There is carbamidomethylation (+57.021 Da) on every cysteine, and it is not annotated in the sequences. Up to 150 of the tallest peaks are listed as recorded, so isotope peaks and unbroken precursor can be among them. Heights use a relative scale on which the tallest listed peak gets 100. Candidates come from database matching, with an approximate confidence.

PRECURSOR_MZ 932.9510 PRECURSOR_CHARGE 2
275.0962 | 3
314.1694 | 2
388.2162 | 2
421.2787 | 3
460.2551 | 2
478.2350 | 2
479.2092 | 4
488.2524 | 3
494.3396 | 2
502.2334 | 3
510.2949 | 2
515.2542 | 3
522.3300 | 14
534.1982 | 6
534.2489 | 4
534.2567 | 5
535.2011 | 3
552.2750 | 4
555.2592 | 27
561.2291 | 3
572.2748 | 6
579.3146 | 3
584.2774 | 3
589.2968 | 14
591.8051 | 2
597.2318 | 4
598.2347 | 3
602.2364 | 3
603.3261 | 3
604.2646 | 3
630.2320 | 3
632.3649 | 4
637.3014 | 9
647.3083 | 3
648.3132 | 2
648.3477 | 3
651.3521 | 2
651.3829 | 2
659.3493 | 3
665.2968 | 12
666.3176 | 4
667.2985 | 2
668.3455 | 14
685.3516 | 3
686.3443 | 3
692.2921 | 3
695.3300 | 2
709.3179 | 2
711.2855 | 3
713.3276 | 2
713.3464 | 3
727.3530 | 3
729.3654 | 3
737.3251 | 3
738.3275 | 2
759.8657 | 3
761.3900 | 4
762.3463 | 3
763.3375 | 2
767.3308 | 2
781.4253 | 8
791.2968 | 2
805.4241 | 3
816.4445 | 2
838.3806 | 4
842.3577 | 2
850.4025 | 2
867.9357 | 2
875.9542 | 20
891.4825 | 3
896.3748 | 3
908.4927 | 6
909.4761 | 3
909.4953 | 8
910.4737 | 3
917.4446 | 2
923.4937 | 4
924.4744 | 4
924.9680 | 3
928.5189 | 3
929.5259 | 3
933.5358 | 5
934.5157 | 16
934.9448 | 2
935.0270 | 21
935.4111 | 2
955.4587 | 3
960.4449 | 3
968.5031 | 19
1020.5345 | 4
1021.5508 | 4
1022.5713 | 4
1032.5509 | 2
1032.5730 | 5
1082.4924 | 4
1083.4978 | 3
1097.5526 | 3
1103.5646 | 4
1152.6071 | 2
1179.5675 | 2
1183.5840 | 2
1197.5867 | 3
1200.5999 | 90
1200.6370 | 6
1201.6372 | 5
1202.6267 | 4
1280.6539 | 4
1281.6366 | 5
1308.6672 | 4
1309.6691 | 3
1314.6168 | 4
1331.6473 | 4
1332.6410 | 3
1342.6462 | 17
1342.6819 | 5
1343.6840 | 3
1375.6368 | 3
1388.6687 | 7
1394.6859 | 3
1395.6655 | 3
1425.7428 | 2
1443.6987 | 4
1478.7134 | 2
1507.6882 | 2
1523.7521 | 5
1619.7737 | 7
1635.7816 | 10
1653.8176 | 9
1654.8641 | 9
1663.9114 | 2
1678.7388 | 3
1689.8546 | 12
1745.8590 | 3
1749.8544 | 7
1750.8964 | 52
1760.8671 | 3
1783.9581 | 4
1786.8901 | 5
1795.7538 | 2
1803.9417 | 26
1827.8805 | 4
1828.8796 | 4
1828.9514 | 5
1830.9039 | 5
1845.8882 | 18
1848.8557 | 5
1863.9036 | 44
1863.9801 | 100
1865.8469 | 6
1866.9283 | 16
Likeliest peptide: ALEYGMPPTSGLGIGMDR
How sure: fairly high
Other possibilities: none
Monoisotopic mass: 1863.8859 Da
Precursor error: +0.8 ppm
Stretches of unproven order: A1-E3, P8-T9, S10-G11, L12-R18
Fragment assignments:
mz,ion
314.1694,b3
534.2567,b5
552.2750,y11++
591.8051,y12-H2O++
637.3014,a6
665.2968,b6
666.3176,y13++
761.3900,y7
762.3463,b7
960.4449,b9
1103.5646,y11
1183.5840,y12-NH3
1200.5999,y12
1314.6168,y13-NH3
1331.6473,y13
1332.6410,y13 isotope
1388.6687,y14
Probably mixed in: NLNQNEEIQLIYNMK, 2+, precursor 932.47. Ions: y4 555.2592, b5 584.2774, y5 668.3455, y6 781.4253, b7 842.3577, y8 1022.5713, b9 1083.4978, y10 1280.6539, b11 1309.6691, y11 1394.6859

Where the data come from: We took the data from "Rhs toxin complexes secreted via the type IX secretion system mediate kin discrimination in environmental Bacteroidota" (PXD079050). Organism(s): Chryseobacterium nematophagum. Sample details: material: culture supernatant (secreted proteins); genotype: wild type; time: overnight culture; extract: TCA precipitation. Proteins were subjected to digestion with trypsin. Spectrometer: timsTOF HT.